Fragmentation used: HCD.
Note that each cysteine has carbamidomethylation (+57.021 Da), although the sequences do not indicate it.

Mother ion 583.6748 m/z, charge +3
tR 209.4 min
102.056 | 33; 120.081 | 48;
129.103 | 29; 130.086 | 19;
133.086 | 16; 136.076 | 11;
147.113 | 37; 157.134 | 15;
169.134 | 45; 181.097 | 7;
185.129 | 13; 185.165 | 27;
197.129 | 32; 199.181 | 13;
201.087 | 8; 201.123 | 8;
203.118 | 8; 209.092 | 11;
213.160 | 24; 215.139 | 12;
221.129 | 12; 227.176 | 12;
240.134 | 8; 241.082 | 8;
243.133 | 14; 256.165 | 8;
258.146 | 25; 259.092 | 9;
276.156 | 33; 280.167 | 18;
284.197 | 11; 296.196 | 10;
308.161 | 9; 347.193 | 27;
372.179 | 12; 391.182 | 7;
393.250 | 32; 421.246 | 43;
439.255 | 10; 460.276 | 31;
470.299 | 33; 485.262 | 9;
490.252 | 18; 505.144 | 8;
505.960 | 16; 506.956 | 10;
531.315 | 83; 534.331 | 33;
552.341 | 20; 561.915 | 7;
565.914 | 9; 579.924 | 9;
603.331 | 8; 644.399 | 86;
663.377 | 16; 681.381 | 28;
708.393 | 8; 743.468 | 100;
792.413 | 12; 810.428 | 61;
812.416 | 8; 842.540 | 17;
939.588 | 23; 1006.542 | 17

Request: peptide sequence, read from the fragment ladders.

Converting the precursor at m/z 583.6748 (3+) to neutral mass gives 1748.003 Da.

Take water plus a proton (19.018) as the start and read the y series from the C-terminus:
y1 147.113: +128.095 = K
y2 276.156: +129.043 = E
y3 347.193: +71.037 = A
y4 460.276: +113.083 = L/I
y5 531.315: +71.039 = A
y6 644.399: +113.084 = L/I
y7 743.468: +99.069 = V
y8 842.540: +99.072 = V
y9 939.588: +97.048 = P
MH+ exceeds the last y ion by 809.42, corresponding to unidentified residues

The b series is read from the N-terminus and starts from a proton (1.007):
b? 439.255: +438.248 = unidentified residues
b? 552.341: +113.086 = L/I
b? 681.381: +129.040 = E
b? 810.428: +129.047 = E
b? 1006.542: +196.114 = possibly P + V

Together the steps give (438.248 Da)LEEPVVLALAEK, with each open stretch written as its mass. L is written for L/I.

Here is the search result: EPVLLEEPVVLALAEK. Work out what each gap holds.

438.248 Da is EPVL, whose residues add up to 438.248.
Whole peptide: calculated 1747.997 Da, measured 1748.003.

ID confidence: 99%
Peaks accounted for:
* 102.056 = a1
* 129.103 = y1-H2O
* 130.086 = y1-NH3
* 147.113 = y1
* 157.134 = int(LA-CO)
* 169.134 = int(PV-CO)
* 185.129 = int(LA)
* 185.165 = int(VL-CO)
* 197.129 = int(PV)
* 199.181 = int(LL-CO)
* 201.087 = int(AE)
* 209.092 = b2-H2O
* 213.160 = int(VL)
* 215.139 = int(LE-CO)
* 227.176 = int(LL)
* 241.082 = int(EE-H2O)
* 243.133 = int(LE)
* 256.165 = int(ALA)
* 258.146 = y2-H2O
* 259.092 = int(EE)
* 276.156 = y2
* 284.197 = int(VLA)
* 296.196 = int(PVV)
* 308.161 = b3-H2O
* 347.193 = y3
* 372.179 = int(LEE)
* 421.246 = b4-H2O
* 439.255 = b4
* 460.276 = y4
* 470.299 = y9^2+
* 485.262 = int(LLEE)
* 531.315 = y5
* 534.331 = b5-H2O
* 552.341 = b5
* 644.399 = y6
* 663.377 = b6-H2O
* 681.381 = b6
* 743.468 = y7
* 792.413 = b7-H2O
* 810.428 = b7
* 842.540 = y8
* 939.588 = y9
* 1006.542 = b9